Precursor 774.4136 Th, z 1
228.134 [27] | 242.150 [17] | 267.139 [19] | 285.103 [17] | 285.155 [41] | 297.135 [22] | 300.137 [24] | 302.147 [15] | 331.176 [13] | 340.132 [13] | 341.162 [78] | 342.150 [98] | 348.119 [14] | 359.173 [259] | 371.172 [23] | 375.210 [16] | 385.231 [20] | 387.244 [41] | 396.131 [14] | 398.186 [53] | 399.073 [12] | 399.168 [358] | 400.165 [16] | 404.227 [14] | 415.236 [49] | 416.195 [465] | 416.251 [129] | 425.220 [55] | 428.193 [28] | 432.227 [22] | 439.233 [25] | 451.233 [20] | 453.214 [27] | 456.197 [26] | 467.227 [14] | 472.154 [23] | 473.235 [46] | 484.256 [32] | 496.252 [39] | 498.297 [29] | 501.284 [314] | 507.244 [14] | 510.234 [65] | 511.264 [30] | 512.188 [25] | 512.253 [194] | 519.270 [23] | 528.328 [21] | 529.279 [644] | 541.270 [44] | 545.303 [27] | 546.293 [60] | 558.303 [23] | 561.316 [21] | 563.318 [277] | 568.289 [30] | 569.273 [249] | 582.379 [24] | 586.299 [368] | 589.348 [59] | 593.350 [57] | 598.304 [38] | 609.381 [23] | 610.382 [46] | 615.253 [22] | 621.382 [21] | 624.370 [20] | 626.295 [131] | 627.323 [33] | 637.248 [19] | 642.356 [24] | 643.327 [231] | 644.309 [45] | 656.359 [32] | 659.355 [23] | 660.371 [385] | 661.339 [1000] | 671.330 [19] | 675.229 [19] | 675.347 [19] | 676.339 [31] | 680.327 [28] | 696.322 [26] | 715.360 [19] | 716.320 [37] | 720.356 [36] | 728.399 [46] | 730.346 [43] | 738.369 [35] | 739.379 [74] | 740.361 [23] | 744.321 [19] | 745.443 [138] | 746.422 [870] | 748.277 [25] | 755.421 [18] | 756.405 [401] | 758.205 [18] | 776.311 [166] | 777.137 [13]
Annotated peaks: 416.251 [y5], 563.318 [y6 +F], 660.371 [y7 +P], 359.173 [b3 +NPF], 416.195 [b4 +G], 529.279 [b5 +L], 586.299 [b6 +G], 643.327 [b7 +G], 228.134 [y3-H2O], 398.186 [b4-H2O], 399.168 [b4-NH3], 511.264 [b5-H2O], 512.253 [b5-NH3], 568.289 [b6-H2O], 569.273 [b6-NH3], 626.295 [b7-NH3], 331.176 [a3], 501.284 [a5], 558.303 [a6], 756.405 [precursor-H2O], 285.155 [int GLGG], 302.147 [int PFG], 375.210 [int FGLG], 415.236 [int PFGL], 400.165 [b4-NH3 isotope]
Suggested sequence: NPFGLGGL (confidence 0.99)
Modifications: none | Molecular formula: C36H55N9O10 | Theoretical neutral mass: 773.4072 Da | Bond coverage: 7 of 7 | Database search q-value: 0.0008 | Protein match: Ubiquilin-1 (UBQLN1, Q9UMX0) | Location: 145-152 | Observed mass: 773.406 Da

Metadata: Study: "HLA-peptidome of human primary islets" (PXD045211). The sample material stems from Homo sapiens. Islets lysed by bead beating in IGEPAL buffer; HLA-I complexes immunoprecipitated with W6/32 beads, peptides acid-eluted, 5 kDa filtered, C18 cleaned; nanoElute Aurora C18 60 min gradient on timsTOF SCP, DDA-PASEF. Sample details: material: pancreatic islets; clinical group: non-diabetic donor; treatment: none (untreated); extract: HLA class I-bound peptides (W6/32 immunoprecipitation). Sample preparation did not include digestion with a protease. Source instrument: timsTOF SCP.